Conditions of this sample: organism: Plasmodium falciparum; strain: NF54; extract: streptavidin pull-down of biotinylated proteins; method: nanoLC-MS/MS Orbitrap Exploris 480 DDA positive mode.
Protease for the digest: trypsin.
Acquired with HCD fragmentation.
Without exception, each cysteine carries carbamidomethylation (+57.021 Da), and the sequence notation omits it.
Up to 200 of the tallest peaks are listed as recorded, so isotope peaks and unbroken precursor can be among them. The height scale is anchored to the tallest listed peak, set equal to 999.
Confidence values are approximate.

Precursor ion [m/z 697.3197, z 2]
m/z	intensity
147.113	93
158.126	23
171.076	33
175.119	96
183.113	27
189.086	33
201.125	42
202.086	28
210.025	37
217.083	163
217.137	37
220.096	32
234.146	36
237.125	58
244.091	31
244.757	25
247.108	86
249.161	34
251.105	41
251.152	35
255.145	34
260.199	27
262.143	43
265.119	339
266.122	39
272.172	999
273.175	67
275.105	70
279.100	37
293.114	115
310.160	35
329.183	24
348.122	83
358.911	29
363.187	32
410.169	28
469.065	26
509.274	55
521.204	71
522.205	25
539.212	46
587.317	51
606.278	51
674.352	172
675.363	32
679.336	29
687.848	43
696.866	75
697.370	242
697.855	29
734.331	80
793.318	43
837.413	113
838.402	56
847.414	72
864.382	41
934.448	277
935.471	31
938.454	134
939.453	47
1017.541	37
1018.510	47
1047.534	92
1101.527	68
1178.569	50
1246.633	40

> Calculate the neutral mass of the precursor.
The value is 1392.625 Da, the product of (m/z − 1.00728) and 2.

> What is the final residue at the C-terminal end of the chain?
R = arginine.

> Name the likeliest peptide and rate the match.
EYYTYSSIDPR
Certainty: 0.99

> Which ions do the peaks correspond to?
175.119 y1 | 183.113 internal-SI-H2O | 201.125 internal-SI | 251.105 internal-YS | 255.145 y2-NH3 | 265.119 a2 | 266.122 a2 13C | 272.172 y2 | 273.175 y2 13C | 275.105 b2-H2O | 293.114 b2 | 539.212 b4-H2O | 587.317 y5 | 674.352 y6 | 837.413 y7 | 938.454 y8 | 939.453 y8 13C | 1101.527 y9
Looks chimeric with: TDMLSLQNEESK, 2+, precursor 697.83. Ions: 147.113 y1 | 217.083 b2 | 234.146 y2 | 348.122 b3 | 363.187 y3 | 606.278 y5 | 734.331 y6 | 847.414 y7 | 934.448 y8 | 1047.534 y9 | 1178.569 y10